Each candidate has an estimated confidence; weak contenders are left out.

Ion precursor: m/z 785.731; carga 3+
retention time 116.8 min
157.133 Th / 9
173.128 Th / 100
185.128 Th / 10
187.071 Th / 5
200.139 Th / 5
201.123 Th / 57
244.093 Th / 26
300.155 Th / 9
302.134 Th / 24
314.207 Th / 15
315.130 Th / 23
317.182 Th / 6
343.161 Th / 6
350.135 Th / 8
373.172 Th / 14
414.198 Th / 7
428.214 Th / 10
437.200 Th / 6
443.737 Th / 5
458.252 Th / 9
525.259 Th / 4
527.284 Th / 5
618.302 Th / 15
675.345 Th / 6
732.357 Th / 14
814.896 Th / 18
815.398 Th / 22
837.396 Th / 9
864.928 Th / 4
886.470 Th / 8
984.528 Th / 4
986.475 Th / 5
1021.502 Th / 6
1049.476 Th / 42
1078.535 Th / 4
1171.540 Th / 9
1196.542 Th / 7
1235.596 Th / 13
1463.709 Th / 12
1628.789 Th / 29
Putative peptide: SILADQVPGFRPPPHYADLDF - 60%; or something else - 40%
Neutral mass: 2354.171 Da
Peaks accounted for: 173.13 a2, 201.12 b2, 300.16 int. LAD, 314.21 b3, 315.13 int. ADQ, 343.16 int. DQV, 350.14 int. YAD, 414.20 int. ADQV, 428.21 int. LADQ, 458.25 int. PGFR, 814.90 y14++, 815.40 y14++ iso1, 1171.54 y10, 1628.79 y14

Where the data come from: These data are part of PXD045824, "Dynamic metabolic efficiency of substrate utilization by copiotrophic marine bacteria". Species in the dataset: Alteromonas macleodii and Ruegeria pomeroyi DSS-3. The protein sample was treated with trypsin for digestion. The spectra were recorded on Orbitrap Fusion.